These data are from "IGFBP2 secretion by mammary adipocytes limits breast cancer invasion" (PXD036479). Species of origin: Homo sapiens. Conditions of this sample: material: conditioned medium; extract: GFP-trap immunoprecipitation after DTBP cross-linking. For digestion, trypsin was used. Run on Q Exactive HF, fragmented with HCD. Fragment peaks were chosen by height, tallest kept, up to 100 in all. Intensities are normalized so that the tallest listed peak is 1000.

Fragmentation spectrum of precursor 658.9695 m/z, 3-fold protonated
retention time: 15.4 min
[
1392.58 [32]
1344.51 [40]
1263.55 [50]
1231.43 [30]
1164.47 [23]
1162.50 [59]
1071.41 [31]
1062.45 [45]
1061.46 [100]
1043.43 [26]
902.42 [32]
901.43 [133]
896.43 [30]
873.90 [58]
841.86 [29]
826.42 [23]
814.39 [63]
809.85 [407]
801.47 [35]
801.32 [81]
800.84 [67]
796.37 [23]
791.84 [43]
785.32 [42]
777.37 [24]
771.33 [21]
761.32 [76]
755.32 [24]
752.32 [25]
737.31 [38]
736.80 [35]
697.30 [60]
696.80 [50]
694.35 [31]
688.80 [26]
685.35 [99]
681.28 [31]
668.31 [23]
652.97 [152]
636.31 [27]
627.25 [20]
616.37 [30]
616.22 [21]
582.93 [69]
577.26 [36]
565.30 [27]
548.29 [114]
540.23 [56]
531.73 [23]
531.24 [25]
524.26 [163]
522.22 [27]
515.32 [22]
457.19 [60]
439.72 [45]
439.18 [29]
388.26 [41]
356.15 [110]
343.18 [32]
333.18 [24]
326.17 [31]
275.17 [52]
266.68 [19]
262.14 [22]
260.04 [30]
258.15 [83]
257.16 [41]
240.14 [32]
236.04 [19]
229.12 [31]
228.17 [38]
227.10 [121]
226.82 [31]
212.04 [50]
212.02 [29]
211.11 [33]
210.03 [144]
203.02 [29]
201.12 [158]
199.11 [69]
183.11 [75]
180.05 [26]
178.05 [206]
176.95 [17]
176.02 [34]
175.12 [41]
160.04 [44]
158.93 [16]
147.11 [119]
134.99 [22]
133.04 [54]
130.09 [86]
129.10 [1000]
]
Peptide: EVKPEETTC(cam)SEHC(cam)LQK, probability 99%
Molecular formula: C80H131N23O31S2 | Theoretical neutral mass: 1973.8823 Da | Mass error: +2.2 ppm | Bond coverage: 14 of 15 | From protein: Mitochondrial import inner membrane translocase subunit Tim9 (TIMM9, Q9Y5J7) | Protein positions: 40-55 | Order not fixed by the main ion series: E1-V2
Ion assignments:
m/z 129.10: y1-H2O
m/z 809.85: y13^2+
m/z 201.12: a2
m/z 652.97: prec-H2O^3+
m/z 901.43: y7
m/z 227.10: int. PE
m/z 147.11: y1
m/z 548.29: y4
m/z 356.15: int. PEE
m/z 1061.46: y8
m/z 685.35: y5
m/z 130.09: y1-NH3
m/z 258.15: y2-NH3
m/z 761.32: y12^2+
m/z 582.93: y14^3+
m/z 199.11: int. PE-CO
m/z 800.84: y13-H2O^2+
m/z 814.39: y6
m/z 457.19: int. PEET
m/z 697.30: y11^2+ isotope
m/z 1162.50: y9
m/z 873.90: y14^2+
m/z 540.23: y13^3+
m/z 133.04: Imm-C(cam)
m/z 275.17: y2
m/z 696.80: y11^2+
m/z 1263.55: y10
m/z 785.32: b13-H2O^2+
m/z 388.26: y3
m/z 257.16: y2-H2O
m/z 228.17: int. VK
m/z 211.11: b2-H2O
m/z 343.18: y5^2+
m/z 1392.58: y11
m/z 229.12: b2
m/z 694.35: b6-H2O
m/z 896.43: b8-H2O
m/z 841.86: b14-H2O^2+
m/z 522.22: y8-H2O^2+
m/z 565.30: b5-H2O
m/z 1043.43: y8-H2O
m/z 531.24: y8^2+
m/z 752.32: y12-H2O^2+
m/z 796.37: b7-NH3
m/z 668.31: y5-NH3